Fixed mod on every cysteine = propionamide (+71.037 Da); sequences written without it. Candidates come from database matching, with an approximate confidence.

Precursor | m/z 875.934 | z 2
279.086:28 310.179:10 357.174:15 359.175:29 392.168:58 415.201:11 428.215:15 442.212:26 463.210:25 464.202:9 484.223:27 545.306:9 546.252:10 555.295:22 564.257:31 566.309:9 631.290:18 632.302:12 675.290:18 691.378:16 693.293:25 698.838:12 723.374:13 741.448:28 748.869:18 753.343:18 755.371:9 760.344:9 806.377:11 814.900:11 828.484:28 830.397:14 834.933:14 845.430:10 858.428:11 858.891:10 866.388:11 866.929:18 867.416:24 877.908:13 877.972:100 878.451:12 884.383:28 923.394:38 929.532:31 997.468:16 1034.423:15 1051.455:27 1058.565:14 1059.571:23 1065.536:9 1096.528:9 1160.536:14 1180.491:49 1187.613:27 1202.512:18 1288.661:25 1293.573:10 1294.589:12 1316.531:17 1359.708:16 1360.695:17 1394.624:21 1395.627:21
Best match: M(ox)MLATEETSPDLVGIK
Probability: 70%
Also possible: MM(ox)LATEETSPDLVGIK (25%)
The doubt is over which residue is modified.
Taxon: Homo sapiens
Peak annotations, taking the likeliest candidate:
b(3): 392.168
b(8): 923.394
y(9): 929.532
b(5): 564.257
y(8): 828.484
b(2): 279.086
y(7): 741.448
y(11): 1187.613
b(4): 463.210
y(12): 1288.661
b(6): 693.293
parent-NH3++: 867.416
parent-H2O++: 866.929
b(6)-H2O: 675.290
y(13): 1359.708
y(10): 1058.565
b(5)-H2O: 546.252

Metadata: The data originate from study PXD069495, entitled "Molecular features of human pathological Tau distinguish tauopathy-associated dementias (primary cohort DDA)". The sample was prepared from Homo sapiens. Experimental condition: material: cerebral cortex; clinical group: chronic traumatic encephalopathy; extract: sarkosyl-insoluble fraction. Cleavage enzyme: trypsin. Measurements were performed with timsTOF Pro as the instrument.